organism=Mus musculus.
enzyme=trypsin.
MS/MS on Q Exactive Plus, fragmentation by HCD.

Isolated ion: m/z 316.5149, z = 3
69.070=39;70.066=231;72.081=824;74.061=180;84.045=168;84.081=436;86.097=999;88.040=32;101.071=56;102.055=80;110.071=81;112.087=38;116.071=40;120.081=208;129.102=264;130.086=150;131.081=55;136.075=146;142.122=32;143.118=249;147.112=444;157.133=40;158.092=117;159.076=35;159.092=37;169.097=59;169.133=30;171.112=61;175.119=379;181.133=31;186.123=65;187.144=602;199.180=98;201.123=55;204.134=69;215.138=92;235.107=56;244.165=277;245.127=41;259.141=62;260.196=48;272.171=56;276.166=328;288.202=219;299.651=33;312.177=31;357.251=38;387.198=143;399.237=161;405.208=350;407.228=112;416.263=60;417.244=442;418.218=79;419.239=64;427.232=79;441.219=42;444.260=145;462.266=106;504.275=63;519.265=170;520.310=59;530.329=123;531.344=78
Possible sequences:
  KFPAVETR - 98%
Chemical formula: C43H70N12O12
Precursor error: -0.8 ppm
Share of listed intensity explained: 40%
Bonds covered: 4 of 7
Observed mass: 946.523 Da
Ions assigned: V immonium 72.081; K-NH3 immonium 84.081; y1 175.119; y3 405.208; b2 276.166; P immonium 70.066; F immonium 120.081; T immonium 74.061; E-H2O immonium 84.045; b4 444.260; y3-H2O 387.198; y1-NH3 158.092; E immonium 102.055; b4-NH3 427.232; y4 504.275; b2-NH3 259.141; a4 416.263; b5(2+) 272.171; R-NH3 immonium 112.087